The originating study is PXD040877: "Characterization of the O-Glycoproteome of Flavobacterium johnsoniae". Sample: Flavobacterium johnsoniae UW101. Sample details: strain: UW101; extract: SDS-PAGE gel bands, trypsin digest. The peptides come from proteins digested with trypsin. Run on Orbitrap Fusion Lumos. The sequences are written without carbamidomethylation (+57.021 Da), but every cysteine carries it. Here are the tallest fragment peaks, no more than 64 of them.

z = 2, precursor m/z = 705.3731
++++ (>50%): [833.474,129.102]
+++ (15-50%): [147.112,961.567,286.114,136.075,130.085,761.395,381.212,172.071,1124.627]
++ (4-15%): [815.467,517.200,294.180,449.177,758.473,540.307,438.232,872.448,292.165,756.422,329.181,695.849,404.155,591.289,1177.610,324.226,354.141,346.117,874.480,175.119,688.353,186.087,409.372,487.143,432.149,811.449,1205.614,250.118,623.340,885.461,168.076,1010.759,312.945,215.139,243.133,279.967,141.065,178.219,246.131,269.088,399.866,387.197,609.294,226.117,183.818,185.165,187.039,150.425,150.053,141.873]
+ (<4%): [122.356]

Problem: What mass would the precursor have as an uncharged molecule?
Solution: It comes to 1408.732 Da, via (m/z − 1.00728) × 2.

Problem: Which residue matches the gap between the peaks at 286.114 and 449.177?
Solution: Peak-to-peak difference 163.063; matches tyrosine (Y), residue mass 163.063.

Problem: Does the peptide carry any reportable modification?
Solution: No, there is none to report.

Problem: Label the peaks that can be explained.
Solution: 147.11 -> y1; 294.18 -> y2; 381.21 -> y3; 623.34 -> y5; 833.47 -> y7; 961.57 -> y8; 1124.63 -> y9; 172.07 -> b2; 286.11 -> b3; 449.18 -> b4; 129.10 -> y1-H2O; 130.09 -> y1-NH3; 815.47 -> y7-H2O; 269.09 -> b3-NH3; 432.15 -> b4-NH3; 215.14 -> int LE-CO; 243.13 -> int LE; 292.17 -> int YK; 324.23 -> int PLL; 136.08 -> imm Y

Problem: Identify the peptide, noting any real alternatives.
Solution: NGNYKPLLESFK
Confidence in the match: high
Next best: -

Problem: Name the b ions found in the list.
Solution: b2, b3 and b4.

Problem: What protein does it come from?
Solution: Aspartate kinase (Fjoh_1494, A5FJU6), residues 58 to 69.

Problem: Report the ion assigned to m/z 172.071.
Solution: The signal at m/z 172.071 corresponds to b2, namely the first 2 residues (NG), charge 1+.